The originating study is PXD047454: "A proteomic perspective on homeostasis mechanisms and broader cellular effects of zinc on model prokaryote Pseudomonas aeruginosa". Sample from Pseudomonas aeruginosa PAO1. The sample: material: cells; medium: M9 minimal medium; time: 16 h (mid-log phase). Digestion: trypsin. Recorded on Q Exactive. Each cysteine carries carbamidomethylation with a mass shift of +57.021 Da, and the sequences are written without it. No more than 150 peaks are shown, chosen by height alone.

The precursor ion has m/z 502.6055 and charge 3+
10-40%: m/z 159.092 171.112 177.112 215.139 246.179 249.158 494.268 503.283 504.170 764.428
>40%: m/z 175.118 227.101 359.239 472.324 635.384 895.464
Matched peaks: y1 +R at 175.118, y3 +AI at 359.239, y4 +I at 472.324, y5 +Y at 635.384, y6 +E at 764.428, y7 +M at 895.464, b2 +GI at 171.112, int IT at 215.139, int PE at 227.101
Peptide call: GIITPEMEYIAIR [confident, 99%]
Molecular formula: C68H112N16O20S
Calculated mass: 1504.7960 Da
Precursor error: -0.8 ppm
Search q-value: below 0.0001
Source protein: Phosphomethylpyrimidine synthase (thiC, Q9HUJ2)
Residues: 147-159
Observed mass: 1504.795 Da